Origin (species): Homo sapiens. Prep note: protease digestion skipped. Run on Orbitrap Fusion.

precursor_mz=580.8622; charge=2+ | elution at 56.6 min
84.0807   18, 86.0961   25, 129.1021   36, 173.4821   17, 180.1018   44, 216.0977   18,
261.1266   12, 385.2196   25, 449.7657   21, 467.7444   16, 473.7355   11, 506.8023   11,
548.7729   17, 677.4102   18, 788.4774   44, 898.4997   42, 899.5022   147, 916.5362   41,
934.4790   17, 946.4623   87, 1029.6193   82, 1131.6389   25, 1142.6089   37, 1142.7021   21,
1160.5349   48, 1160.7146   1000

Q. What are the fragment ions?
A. 1160.7146 = precursor, 899.5022 = b7-NH3, 1029.6193 = b8, 788.4774 = b6, 916.5362 = b7, 86.0961 = imm L/I, 385.2196 = b3, 449.7657 = b7-H2O(2+), 84.0807 = imm K-NH3, 506.8023 = b8-NH3(2+)

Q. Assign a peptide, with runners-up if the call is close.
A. RLDKFKQLL
Posterior probability: 98%
Other possibilities: nothing close

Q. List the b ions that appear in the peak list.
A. b3, b6, b7 and b8.

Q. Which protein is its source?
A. TBC1 domain family member 22A (TBC1D22A, Q8WUA7), residues 197 to 205.